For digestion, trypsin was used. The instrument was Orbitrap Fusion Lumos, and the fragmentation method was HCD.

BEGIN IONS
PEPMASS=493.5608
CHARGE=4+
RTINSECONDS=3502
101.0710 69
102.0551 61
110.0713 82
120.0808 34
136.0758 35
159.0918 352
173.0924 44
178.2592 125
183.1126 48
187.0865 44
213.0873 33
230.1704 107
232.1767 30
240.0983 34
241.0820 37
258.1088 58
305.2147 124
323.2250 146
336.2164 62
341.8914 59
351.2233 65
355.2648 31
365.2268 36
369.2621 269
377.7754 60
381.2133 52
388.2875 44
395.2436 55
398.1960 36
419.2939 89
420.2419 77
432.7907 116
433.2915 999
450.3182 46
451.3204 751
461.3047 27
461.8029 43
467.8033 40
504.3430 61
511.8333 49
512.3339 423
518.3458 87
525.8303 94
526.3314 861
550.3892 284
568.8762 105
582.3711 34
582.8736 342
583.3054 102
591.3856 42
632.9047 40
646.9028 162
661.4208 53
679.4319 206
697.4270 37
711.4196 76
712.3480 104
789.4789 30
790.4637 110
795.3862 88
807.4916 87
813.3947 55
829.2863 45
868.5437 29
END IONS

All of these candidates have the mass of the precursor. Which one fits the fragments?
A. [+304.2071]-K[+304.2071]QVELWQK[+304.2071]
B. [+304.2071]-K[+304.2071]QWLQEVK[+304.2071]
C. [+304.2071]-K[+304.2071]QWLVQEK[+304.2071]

Option B: [+304.2071]-K[+304.2071]QWLQEVK[+304.2071].

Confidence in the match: 0.99
Peak identities:
- 101.0710: Imm-Q
- 102.0551: Imm-E
- 159.0918: Imm-W
- 240.0983: int QE-H2O
- 258.1088: int QE
- 305.2147: whole tag
- 369.2621: b(1)++
- 395.2436: y(4)-H2O++
- 433.2915: b(2)++
- 451.3204: y(1)
- 526.3314: b(3)++
- 550.3892: y(2)
- 582.8736: b(4)++
- 646.9028: b(5)++
- 661.4208: y(3)-H2O
- 679.4319: y(3)
- 711.4196: b(6)++
- 789.4789: y(4)-H2O
- 790.4637: y(4)-NH3
- 807.4916: y(4)